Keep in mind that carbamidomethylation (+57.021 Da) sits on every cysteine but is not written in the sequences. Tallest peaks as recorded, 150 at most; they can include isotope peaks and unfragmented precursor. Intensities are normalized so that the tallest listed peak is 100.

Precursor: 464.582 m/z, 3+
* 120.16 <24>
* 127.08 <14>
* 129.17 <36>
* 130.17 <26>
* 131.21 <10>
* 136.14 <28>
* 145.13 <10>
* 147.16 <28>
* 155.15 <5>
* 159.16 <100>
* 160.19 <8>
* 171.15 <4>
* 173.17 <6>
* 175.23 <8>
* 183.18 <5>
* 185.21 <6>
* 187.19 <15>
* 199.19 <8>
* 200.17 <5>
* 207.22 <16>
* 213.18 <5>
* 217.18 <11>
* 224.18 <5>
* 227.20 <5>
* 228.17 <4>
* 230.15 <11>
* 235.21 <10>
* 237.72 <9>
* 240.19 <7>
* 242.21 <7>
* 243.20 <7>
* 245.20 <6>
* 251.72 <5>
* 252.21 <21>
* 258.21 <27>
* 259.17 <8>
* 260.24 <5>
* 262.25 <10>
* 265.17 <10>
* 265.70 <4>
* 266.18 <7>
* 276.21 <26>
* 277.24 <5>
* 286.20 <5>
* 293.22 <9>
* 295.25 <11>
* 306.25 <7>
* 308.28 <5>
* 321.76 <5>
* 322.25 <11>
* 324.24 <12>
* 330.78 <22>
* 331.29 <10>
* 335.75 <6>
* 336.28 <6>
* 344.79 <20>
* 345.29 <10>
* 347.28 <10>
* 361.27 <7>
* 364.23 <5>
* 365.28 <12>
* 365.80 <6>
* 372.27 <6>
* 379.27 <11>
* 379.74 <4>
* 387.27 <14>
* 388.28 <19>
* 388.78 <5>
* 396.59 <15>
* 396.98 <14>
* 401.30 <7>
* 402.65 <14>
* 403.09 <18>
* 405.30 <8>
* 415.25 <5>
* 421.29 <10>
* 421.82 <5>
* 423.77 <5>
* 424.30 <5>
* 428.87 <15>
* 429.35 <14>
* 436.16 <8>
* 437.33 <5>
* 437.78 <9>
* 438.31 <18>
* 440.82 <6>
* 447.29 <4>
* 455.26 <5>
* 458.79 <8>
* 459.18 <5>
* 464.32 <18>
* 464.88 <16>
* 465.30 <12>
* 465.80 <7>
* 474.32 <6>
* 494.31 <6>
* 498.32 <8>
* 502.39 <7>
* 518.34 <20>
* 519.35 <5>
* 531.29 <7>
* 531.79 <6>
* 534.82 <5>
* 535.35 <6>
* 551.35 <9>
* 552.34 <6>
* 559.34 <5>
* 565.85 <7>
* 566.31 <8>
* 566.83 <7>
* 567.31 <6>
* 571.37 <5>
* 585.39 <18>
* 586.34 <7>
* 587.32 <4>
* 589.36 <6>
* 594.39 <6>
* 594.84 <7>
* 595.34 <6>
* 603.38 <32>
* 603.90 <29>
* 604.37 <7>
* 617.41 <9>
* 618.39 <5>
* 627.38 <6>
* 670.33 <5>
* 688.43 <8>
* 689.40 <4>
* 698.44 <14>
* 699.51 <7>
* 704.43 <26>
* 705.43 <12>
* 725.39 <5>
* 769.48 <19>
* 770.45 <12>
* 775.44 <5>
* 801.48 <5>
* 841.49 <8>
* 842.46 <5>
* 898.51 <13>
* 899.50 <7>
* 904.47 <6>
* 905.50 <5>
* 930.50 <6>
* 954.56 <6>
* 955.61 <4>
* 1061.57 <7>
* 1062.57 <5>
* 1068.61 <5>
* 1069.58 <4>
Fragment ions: 147.16 y1 +K, 276.21 y2 +E, 405.30 y3 +E, 518.34 y4 +L, 617.41 y5 +V, 704.43 y6 +S, 841.49 y7 +H, 954.56 y8 +L, 1068.61 y9 +N, 603.38 y10^2 +H, 187.19 b2 +SV, 324.24 b3 +H, 551.35 b5 +NL, 688.43 b6 +H, 344.79 b6^2, 775.44 b7 +S, 437.78 b8^2 +V, 129.17 y1-18, 258.21 y2-18, 387.27 y3-18, 306.25 b3-18, 379.27 b7-18^2, 159.16 a2, 388.28 b7^2 or y3-17, 421.29 y7^2 or b4-17, 458.79 p-18^3, 519.35 y4 isotope, 689.40 b6 isotope, 705.43 y6 isotope, 842.46 y7 isotope, 955.61 y8 isotope
Top candidate: SVHNLHSVLEEK - confident
Elemental formula: C60H98N18O20 | Theoretical neutral mass: 1390.7205 Da | Backbone bonds with an ion: 10 of 11 | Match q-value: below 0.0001 | Source protein: TATA-box-binding protein (tbp, A9A4W1) | Position in protein: 169-180 | Organism: Nitrosopumilus maritimus | Stretches of unproven order: S1-V2

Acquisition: The sample originates from Nitrosopumilus maritimus SCM1. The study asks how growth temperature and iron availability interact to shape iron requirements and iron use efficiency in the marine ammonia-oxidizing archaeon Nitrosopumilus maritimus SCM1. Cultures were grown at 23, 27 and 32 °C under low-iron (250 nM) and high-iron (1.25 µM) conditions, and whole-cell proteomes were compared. Proteins were cut into peptides with trypsin. The data come from Orbitrap Fusion. Fragment tolerance: 0.5 m/z.